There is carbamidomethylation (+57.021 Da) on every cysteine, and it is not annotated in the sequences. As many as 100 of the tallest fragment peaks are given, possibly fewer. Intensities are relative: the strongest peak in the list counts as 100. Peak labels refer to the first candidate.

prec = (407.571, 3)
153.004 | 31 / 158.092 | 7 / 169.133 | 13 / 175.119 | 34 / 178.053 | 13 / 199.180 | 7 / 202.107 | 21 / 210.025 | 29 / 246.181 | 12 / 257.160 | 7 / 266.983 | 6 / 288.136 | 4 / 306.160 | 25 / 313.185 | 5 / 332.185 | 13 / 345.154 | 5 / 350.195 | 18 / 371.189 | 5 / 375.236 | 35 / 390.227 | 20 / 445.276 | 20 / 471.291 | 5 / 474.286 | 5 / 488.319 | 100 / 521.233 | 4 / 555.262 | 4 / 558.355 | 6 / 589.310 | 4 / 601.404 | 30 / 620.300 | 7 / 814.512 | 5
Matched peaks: y1-NH3 = 158.092 | y1 = 175.119 | y2-NH3 = 257.160 | b3-H2O = 288.136 | y3 = 375.236 | y4-NH3 = 471.291 | y4 = 488.319 | b5 = 521.233 | y5 = 601.404 | b6 = 620.300 | y7 = 814.512
Putative peptide: ASFTNVIITVR, confident
Modifications: none | Formula: C55H93N15O16 | Calculated monoisotopic mass: 1219.6925 Da | Bond coverage: 6 of 10 | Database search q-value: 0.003 | Source protein: Alpha-2-macroglobulin isoform X1 (LOC106612540, A0ABM3FAX4) | Position in protein: 342-352 | Species: Salmo salar | Observed mass: 1219.691 Da

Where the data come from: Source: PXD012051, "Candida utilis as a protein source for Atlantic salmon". Sample origin: Salmo salar. Conditions of this sample: material: blood plasma. Proteolysis was carried out with trypsin. The mass spectrometer used for acquisition was Q Exactive.